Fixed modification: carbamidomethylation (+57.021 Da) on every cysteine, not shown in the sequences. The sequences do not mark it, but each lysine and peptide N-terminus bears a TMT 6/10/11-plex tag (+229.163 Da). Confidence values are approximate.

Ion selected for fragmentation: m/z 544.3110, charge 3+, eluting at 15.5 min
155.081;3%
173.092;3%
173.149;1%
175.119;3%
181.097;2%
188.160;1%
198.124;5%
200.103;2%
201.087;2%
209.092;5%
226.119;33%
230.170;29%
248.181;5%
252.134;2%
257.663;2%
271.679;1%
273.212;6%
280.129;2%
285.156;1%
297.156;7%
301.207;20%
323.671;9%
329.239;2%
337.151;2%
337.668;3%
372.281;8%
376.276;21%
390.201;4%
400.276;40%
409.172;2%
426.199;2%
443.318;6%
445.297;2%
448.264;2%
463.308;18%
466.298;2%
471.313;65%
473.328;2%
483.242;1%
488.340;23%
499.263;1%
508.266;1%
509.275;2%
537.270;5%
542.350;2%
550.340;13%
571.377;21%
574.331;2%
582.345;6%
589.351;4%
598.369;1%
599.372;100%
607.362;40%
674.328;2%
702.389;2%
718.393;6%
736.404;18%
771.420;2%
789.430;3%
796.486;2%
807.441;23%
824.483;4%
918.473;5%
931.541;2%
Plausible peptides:
  AVAQPQAEGSSK | secure
Modifications: only the fixed ones; Molecular formula: C64[13C]8H121N17[15N]2O23; Intensity explained: 84%; Backbone bonds with an ion: 10 of 11; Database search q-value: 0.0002; Taxon: Rattus norvegicus; Observed mass: 1629.911 Da
Assignments: {"376.276": "y1+", "463.308": "y2+", "550.340": "y3+", "607.362": "y4+", "736.404": "y5+", "807.441": "y6+", "301.207": "b1+", "400.276": "b2+", "471.313": "b3+", "599.372": "b4+", "824.483": "b6+", "445.297": "y2-H2O+", "589.351": "y4-H2O+", "718.393": "y5-H2O+", "789.430": "y6-H2O+", "918.473": "y7-NH3+", "508.266": "y8-NH3++", "582.345": "b4-NH3+", "273.212": "a1+", "372.281": "a2+", "443.318": "a3+", "571.377": "a4+", "796.486": "a6+", "173.092": "AE-CO internal", "198.124": "QP-CO internal", "200.103": "AQ internal", "201.087": "AE internal", "226.119": "QP internal", "297.156": "AQP internal", "426.199": "PQAE internal", "230.170": "tag ion"}

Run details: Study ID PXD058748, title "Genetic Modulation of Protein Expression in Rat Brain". The sample was prepared from Rattus norvegicus. Conditions of this sample: material: whole brain. Enzymatic digestion was performed using trypsin. The instrument in this experiment was Orbitrap Fusion; ions were fragmented by HCD.